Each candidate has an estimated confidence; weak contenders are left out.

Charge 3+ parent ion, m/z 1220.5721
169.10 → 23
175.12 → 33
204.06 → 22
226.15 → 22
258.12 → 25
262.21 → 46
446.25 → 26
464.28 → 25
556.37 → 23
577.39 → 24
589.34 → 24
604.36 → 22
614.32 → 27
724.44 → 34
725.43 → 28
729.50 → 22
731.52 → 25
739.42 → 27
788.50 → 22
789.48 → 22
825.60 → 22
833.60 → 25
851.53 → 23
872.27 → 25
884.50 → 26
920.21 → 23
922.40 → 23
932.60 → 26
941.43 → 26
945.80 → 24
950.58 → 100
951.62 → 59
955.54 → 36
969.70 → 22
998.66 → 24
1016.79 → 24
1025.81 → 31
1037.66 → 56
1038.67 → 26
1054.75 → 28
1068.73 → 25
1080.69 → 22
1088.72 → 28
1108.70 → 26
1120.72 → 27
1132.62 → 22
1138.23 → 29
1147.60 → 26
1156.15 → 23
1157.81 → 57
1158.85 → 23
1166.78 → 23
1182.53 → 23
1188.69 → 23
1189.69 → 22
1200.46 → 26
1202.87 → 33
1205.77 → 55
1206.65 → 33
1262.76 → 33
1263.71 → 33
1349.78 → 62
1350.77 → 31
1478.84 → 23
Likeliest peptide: VSSSALSPC[Carbamidomethyl]PFSFWGPTSSSLQSGPASPEFLSDSR
Conf.: probable, 90%
Modified residues: carbamidomethylation on C9
Chemical formula: C161H239N41O55S
Precursor error: +1.6 ppm
Backbone bonds with an ion: 13 of 34
Observed mass: 3658.694 Da
Order not shown by the fragments: V1-P8, C9-G15, P16-Q22, P28-E29, S32-D33
Matched peaks: y1 (175.12) | y2 (262.21) | y4 (464.28) | y5 (577.39) | y6 (724.44) | y8 (950.58) | y9 (1037.66) | y10 (1108.70) | y11 (1205.77) | y12 (1262.76) | y13 (1349.78) | y20++ (1025.81) | b8 (729.50) | b22++ (1156.15) | y4-H2O (446.25) | y8-H2O (932.60) | y11-NH3 (1188.69) | y20-H2O++ (1016.79) | y22-H2O++ (1138.23) | y8 iso1 (951.62) | y9 iso1 (1038.67) | y11-NH3 iso1 (1189.69) | y11 iso1 (1206.65) | y12 iso1 (1263.71) | y13 iso1 (1350.77)

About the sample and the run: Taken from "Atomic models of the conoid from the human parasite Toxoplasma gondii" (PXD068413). Material from Toxoplasma gondii was analysed. Protease: trypsin. Data acquired on Orbitrap Eclipse. The fragment scans are low resolution (about ±0.5 m/z).